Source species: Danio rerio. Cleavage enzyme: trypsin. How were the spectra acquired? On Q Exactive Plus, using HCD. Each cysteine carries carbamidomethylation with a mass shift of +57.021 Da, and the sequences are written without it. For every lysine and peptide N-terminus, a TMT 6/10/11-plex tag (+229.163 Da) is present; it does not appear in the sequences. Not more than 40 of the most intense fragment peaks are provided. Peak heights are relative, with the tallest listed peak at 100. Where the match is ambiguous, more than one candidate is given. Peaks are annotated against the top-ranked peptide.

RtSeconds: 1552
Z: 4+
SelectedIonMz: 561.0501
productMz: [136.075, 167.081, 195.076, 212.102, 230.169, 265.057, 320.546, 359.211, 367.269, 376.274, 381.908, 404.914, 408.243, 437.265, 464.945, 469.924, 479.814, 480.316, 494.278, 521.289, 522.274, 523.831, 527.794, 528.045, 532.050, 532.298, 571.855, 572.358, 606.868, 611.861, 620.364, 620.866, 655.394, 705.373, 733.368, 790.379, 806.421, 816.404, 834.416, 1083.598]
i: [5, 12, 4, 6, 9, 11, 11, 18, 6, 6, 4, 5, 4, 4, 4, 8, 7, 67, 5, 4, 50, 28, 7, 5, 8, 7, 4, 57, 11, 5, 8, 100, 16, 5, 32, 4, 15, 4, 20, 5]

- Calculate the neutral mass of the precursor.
  Using (m/z − 1.00728) × 4, the mass is 2240.171 Da.

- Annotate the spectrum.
  - 376.274: y1 +K
- 367.269: y2++ +K
- 480.316: y4++ +PE
- 320.546: y4+++
- 523.831: y5++ +S
- 572.358: y6++ +P
- 381.908: y6+++
- 469.924: y8+++ +PS[+79.9663]
- 359.211: b1 +E
- 522.274: b2 +Y
- 733.368: b4 +PN
- 834.416: b5 +T
- 606.868: y7-H3PO4++
- 655.394: y8-H3PO4++
- 816.404: b5-H2O
- 494.278: a2
- 705.373: a4
- 806.421: a5
- 212.102: int(PN)
- 265.057: int(PS[+79.9663])
- 136.075: immonium Y
- 230.169: intact tag

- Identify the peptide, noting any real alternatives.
  #1 EYPNTPS[+79.9663]PSPEKK	0.99

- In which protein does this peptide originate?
  Pyridoxal phosphate homeostasis protein (plpbp, B1H1M3), residues 251 to 263.